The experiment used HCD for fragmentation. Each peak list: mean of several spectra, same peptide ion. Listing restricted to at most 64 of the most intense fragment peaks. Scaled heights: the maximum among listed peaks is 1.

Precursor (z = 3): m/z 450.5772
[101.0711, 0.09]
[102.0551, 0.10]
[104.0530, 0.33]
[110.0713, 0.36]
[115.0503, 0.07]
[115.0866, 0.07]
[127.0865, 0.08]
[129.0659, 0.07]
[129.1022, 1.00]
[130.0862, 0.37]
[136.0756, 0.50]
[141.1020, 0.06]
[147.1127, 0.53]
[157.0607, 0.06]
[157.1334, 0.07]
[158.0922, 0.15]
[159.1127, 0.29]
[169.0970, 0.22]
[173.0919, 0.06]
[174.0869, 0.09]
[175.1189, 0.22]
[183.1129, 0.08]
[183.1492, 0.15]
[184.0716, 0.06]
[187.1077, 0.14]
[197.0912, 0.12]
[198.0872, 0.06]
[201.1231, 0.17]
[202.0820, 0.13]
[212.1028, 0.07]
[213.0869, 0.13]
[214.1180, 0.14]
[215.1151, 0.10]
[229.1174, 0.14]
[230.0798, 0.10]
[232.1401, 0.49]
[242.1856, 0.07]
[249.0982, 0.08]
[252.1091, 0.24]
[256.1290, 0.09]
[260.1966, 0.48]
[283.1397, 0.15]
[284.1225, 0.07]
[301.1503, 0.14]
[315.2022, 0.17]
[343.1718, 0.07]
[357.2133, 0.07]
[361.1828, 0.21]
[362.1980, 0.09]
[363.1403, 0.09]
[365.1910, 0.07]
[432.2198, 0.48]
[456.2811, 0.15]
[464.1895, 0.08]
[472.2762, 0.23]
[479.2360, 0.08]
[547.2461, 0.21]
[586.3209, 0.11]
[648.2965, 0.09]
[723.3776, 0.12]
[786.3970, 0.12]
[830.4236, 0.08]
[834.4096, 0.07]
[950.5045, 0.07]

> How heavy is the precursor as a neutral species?
Subtract 1.00728 from the m/z and multiply the result by 3: 1348.710 Da.

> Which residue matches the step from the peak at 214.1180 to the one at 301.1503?
Gap: 87.0323 | Match: serine (S) | Residue mass: 87.0320

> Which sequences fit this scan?
* VNSVVQHNPDLK (99%)

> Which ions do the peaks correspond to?
ion	m/z
y1	147.11
y2	260.20
y4	472.28
y5	586.32
y6	723.38
y8	950.50
b2	214.12
b3	301.15
y1-18	129.10
y1-17	130.09
y2-18	242.19
y3-18	357.21
y7-17	834.41
b2-17	197.09
b3-18	283.14
b3-17	284.12
int VQH	365.19
int HNPD	464.19
int VQHN	479.24
Q immonium	101.07
H immonium	110.07

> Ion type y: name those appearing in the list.
y1, y2, y4, y5, y6 and y8.

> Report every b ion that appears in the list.
b2 and b3.

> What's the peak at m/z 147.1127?
The peak at m/z 147.1127 is y1: the last residue (K), charge 1+.